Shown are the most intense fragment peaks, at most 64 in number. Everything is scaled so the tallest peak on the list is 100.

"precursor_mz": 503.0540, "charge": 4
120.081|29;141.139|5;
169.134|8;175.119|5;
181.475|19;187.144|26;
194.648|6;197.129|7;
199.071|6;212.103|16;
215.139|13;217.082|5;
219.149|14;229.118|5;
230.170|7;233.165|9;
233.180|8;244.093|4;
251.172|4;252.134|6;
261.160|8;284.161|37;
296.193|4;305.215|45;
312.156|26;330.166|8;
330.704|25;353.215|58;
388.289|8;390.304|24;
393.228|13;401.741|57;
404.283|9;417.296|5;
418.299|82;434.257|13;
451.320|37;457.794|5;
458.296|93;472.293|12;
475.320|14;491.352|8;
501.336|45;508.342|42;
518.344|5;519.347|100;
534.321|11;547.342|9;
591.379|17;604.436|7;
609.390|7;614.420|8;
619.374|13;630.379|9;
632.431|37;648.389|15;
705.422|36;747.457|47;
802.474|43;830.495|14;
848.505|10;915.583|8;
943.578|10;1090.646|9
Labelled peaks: 451.320 (y1) | 508.342 (y2) | 591.379 (y3) | 296.193 (y3++) | 705.422 (y4) | 353.215 (y4++) | 802.474 (y5) | 401.741 (y5++) | 418.299 (b1) | 519.347 (b2) | 632.431 (b3) | 747.457 (b4) | 848.505 (b5) | 393.228 (y5-NH3++) | 501.336 (b2-H2O) | 614.420 (b3-H2O) | 830.495 (b5-H2O) | 943.578 (b6-H2O) | 1090.646 (b7-H2O) | 390.304 (a1) | 491.352 (a2) | 604.436 (a3) | 169.134 (internal VP-CO) | 187.144 (internal TL-CO) | 197.129 (internal VP) | 199.071 (internal DT-H2O) | 212.103 (internal PN) | 215.139 (internal TL) | 217.082 (internal DT) | 229.118 (internal LD) | 233.165 (internal IF-CO) | 261.160 (internal IF) | 312.156 (internal TLD-H2O) | 330.166 (internal TLD) | 120.081 (imm(F)) | 305.215 (whole tag)
Rank 1: (tmtpro)-LTLDTIFVPNT(-h2o)GK(tmtpro) - 90%
Modifications: a TMTpro tag on the N-terminus, dehydration on T11 and a TMTpro tag on K13 | Elemental formula: C81[13C]14H155N17[15N]4O25 | Precursor error: +0.7 ppm | Backbone bonds with an ion: 10 of 12 | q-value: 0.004 | Residues the ladder does not order: I6-V8

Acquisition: The study covers Homo sapiens and Mus musculus. The sample: run type: fraction series; material: hippocampus; tmt channels: wild type and Crbn knockout mice (4 each); fraction: 7. Digestion: trypsin. Acquisition details: instrument Orbitrap Eclipse, fragmentation HCD.